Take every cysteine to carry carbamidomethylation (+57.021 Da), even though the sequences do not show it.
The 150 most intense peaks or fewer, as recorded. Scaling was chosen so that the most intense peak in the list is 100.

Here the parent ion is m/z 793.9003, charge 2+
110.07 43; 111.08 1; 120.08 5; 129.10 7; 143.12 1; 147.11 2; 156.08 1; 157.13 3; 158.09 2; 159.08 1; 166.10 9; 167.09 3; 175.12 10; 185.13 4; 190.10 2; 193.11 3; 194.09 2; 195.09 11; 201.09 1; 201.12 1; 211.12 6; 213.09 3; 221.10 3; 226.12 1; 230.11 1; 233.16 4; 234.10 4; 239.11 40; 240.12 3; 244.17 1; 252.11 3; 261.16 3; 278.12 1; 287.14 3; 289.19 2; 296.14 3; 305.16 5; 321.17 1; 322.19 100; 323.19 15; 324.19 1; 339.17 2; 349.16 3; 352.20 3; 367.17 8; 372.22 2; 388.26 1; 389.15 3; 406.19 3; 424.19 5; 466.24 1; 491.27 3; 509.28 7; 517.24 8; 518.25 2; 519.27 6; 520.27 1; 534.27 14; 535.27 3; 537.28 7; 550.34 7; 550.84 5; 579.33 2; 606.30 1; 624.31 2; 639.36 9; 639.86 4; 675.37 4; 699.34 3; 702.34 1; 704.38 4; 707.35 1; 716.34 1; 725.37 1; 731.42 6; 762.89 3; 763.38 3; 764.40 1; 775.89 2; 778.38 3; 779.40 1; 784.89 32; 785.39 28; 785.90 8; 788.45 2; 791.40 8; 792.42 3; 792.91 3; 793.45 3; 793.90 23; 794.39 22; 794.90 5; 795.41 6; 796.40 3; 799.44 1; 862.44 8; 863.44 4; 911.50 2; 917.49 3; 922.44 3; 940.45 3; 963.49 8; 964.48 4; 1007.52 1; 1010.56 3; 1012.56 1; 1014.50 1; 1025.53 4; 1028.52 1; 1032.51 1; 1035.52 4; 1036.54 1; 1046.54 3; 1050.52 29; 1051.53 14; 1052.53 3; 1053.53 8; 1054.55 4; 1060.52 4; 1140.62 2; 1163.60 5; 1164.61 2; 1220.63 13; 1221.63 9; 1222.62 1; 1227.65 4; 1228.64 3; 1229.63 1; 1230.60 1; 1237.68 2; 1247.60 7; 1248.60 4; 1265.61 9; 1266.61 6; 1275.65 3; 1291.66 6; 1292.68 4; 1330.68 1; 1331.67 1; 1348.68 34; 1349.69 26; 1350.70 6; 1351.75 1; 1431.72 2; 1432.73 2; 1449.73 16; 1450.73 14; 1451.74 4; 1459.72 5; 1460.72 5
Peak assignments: y1 = 175.12; y2 = 322.19; y4 = 534.27; y6 = 704.38; y7 = 791.40; y8 = 862.44; y9 = 963.49; y10 = 1050.52; y11 = 1163.60; y12 = 1220.63; y13 = 1291.66; y14 = 1348.68; y15 = 1449.73; b2 = 239.11; b3 = 296.14; b4 = 367.17; b5 = 424.19; b6 = 537.28; b7 = 624.31; b8 = 725.37; b9 = 796.40; b11 = 940.45; b12 = 1053.53; b14 = 1265.61; y1-17 = 158.09; y2-17 = 305.16; y4-17 = 517.24; y10-18 = 1032.51; y14-18 = 1330.68; y14-17 = 1331.67; y15-18 = 1431.72; b2-18 = 221.10; b3-18 = 278.12; b4-18 = 349.16; b5-18 = 406.19; b6-18 = 519.27; b7-18 = 606.30; b8-18 = 707.35; b9-18 = 778.38; b11-18 = 922.44; b12-18 = 1035.52; b14-18 = 1247.60; a2 = 211.12; a4 = 339.17; a6 = 509.28; a12 = 1025.53; precursor-18^2 = 784.89; precursor^2 = 793.90; internal-TG = 159.08; internal-IS = 201.12; internal-PD = 213.09; internal-TGA = 230.11; internal-TGAG = 287.14; immonium H = 110.07; immonium F = 120.08; immonium H 13C = 111.08; b2 13C = 240.12; y2 13C = 323.19; y2 13C2 = 324.19; b6-18 13C = 520.27; y4 13C = 535.27; precursor-18^2 13C = 785.39; precursor-18^2 13C2 = 785.90; precursor^2 13C = 794.39; y8 13C = 863.44; y9 13C = 964.48; y10 13C = 1051.53; y10 13C2 = 1052.53; y12 13C = 1221.63; b14-18 13C = 1248.60; b14 13C = 1266.61; y14 13C = 1349.69; y14 13C2 = 1350.70; y15-18 13C = 1432.73; y15 13C = 1450.73; y15 13C2 = 1451.74
Plausible peptides:
1. HTGAGISTASGIPDFR (prob. 99%)
Modified residues: none | Calculated mass: 1585.7849 Da | Matched intensity: 77% | Cleavages seen: 14 of 15 | Source protein: NAD-dependent protein deacylase sirtuin-6 (SIRT6, Q8N6T7) | Protein's organism: Homo sapiens

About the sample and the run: Species of origin: Homo sapiens. Experimental condition: strain: HEK293T; material: cells; treatment: paclitaxel (mitotic arrest); time: mitosis; medium: DMEM with 10% fetal bovine serum; extract: anti-FLAG immunoprecipitation, in-gel digest. Proteins were subjected to digestion with trypsin. Mass spectrometer Q Exactive HF, fragmentation HCD.